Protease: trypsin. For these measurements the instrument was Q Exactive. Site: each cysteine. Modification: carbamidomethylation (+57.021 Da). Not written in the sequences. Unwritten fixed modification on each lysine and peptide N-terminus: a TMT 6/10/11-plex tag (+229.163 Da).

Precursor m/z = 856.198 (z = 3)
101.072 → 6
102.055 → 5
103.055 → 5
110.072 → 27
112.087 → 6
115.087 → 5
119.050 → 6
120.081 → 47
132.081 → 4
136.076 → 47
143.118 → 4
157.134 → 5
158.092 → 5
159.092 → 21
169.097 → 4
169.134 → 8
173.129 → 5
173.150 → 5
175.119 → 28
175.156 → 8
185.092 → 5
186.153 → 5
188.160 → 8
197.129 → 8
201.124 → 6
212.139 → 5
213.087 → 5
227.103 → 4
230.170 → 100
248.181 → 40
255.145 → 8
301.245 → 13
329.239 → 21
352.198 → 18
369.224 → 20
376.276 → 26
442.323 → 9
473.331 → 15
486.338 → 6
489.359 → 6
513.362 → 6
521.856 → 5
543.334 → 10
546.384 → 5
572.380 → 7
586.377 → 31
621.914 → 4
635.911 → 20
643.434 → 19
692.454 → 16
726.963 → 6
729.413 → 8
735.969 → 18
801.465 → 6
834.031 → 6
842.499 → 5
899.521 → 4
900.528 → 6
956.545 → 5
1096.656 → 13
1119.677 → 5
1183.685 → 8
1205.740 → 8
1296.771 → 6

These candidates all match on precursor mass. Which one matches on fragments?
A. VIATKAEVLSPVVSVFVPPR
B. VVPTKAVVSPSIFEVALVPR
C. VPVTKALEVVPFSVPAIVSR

VIATKAEVLSPVVSVFVPPR, option A. Matched b and y ions: 18 for A, 3 for B and 3 for C.

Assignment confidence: near certain
Peaks accounted for:
175.119 y1
369.224 y3
801.465 y7
900.528 y8
1096.656 y10
1183.685 y11
1296.771 y12
1119.677 y19^2
329.239 b1
442.323 b2
513.362 b3
486.338 b5^2
521.856 b6^2
586.377 b7^2
635.911 b8^2
692.454 b9^2
735.969 b10^2
834.031 b12^2
158.092 y1-NH3
255.145 y2-NH3
352.198 y3-NH3
726.963 b10-H2O^2
301.245 a1
169.134 PV-CO internal
173.129 LS-CO internal
185.092 SP internal
197.129 PV internal
201.124 LS internal
643.434 IATK internal
102.055 immonium E
112.087 immonium R-NH3
120.081 immonium F
230.170 whole tag